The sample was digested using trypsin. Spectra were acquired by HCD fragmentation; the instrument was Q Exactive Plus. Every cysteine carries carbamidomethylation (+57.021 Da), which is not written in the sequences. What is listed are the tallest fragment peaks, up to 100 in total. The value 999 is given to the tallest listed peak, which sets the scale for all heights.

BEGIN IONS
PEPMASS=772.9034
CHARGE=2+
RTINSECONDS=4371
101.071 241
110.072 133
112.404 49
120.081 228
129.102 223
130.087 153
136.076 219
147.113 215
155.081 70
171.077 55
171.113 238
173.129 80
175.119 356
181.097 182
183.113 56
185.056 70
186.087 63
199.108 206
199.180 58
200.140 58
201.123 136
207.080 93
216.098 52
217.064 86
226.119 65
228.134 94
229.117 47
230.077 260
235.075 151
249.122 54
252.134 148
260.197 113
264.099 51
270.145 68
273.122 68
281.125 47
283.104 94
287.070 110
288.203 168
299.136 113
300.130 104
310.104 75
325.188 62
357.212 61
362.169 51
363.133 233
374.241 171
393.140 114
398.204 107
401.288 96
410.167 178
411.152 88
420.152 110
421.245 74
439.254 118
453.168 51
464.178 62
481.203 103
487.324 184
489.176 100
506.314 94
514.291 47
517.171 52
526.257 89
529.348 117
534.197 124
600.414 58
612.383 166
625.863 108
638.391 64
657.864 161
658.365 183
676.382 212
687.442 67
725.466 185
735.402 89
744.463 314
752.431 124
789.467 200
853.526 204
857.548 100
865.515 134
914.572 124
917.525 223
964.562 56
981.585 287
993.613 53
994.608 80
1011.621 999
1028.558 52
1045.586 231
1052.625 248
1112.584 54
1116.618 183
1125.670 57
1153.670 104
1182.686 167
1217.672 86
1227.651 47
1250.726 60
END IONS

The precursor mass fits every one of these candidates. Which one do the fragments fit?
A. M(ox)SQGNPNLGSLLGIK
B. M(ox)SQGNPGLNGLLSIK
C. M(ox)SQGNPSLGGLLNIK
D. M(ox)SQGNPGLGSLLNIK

Choice D, M(ox)SQGNPGLGSLLNIK.

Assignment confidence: 0.90
Ions assigned:
101.071,imm. Q
129.102,y1-H2O
130.087,y1-NH3
147.113,y1
171.077,b2-CH4SO
207.080,a2
217.064,b2-H2O
228.134,internal GLG
235.075,b2
260.197,y2
273.122,internal SQG
299.136,b3-CH4SO
300.130,internal QGN
325.188,internal PGLG
357.212,y3-NH3
363.133,b3
374.241,y3
420.152,b4
487.324,y4
506.314,y10 2+
517.171,b5-NH3
534.197,b5
600.414,y5
687.442,y6
744.463,y7
857.548,y8
914.572,y9
993.613,y10-H2O
1011.621,y10
1125.670,y11
1182.686,y12